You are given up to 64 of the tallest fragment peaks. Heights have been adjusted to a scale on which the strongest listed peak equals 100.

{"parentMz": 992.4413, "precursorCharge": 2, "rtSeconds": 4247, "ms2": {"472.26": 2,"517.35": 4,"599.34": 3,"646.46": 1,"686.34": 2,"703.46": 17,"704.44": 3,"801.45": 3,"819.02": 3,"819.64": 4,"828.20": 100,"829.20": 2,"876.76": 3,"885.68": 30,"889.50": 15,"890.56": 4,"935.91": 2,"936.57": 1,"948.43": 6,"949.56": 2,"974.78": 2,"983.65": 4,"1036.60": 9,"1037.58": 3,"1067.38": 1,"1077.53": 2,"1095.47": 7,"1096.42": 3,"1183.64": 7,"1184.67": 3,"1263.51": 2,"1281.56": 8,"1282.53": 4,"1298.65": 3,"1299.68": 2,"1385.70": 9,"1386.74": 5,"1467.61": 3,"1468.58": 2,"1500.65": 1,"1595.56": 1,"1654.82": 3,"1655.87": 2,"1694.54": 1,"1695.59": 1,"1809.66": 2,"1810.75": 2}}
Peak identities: y4 (517.35), y5 (646.46), y6 (703.46), y7 (889.50), y8 (1036.60), y9 (1183.64), y10 (1298.65), y11 (1385.70), y14 (1654.82), y14²⁺ (828.20), y15²⁺ (885.68), b6 (599.34), b8 (801.45), b9 (948.43), b10 (1095.47), b11 (1281.56), b13 (1467.61), y14-H2O²⁺ (819.02), b10-H2O (1077.53), b11-H2O (1263.51), prec-H2O²⁺ (983.65), y6 M+1 (704.44), y7 M+1 (890.56), b9 M+1 (949.56), y8 M+1 (1037.58), b10 M+1 (1096.42), y9 M+1 (1184.67), b11 M+1 (1282.53), y10 M+1 (1299.68), y11 M+1 (1386.74), b13 M+1 (1468.58), y14 M+1 (1655.87)
Top hit: ITDPGDSDFFWGEQVDR (99%)
Mods: none
Calculated monoisotopic mass: 1982.8646 Da
Error: +1.7 ppm
Share of listed intensity explained: 91%
Residues the ladder does not order: I1-T2, P4-D6, Q14-R17

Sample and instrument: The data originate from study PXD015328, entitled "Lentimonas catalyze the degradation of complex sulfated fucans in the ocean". Experimental condition: organism: Lentimonas sp; material: cells; extract: soluble proteins, in-gel tryptic digest. Proteolysis: trypsin. The instrument in this experiment was LTQ Orbitrap; ions were fragmented by CID. Fragment m/z values are accurate only to about 0.5.